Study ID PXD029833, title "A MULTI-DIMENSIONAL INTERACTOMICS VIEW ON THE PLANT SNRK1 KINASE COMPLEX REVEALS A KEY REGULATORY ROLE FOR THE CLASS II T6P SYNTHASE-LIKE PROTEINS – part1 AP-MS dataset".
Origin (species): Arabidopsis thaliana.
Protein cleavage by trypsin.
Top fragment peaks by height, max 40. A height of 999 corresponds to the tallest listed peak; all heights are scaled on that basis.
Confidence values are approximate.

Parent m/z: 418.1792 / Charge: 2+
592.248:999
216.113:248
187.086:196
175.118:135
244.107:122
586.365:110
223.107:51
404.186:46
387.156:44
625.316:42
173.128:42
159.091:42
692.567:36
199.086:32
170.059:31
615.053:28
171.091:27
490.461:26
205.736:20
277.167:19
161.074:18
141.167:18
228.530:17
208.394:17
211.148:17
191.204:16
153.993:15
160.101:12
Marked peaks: 159.091 imm(W), 175.118 y1, 216.113 a2, 244.107 b2, 387.156 y3-NH3, 404.186 y3, 592.248 y5
Rank 1: GWGMNDR, probability 55%
Observed mass: 834.344 Da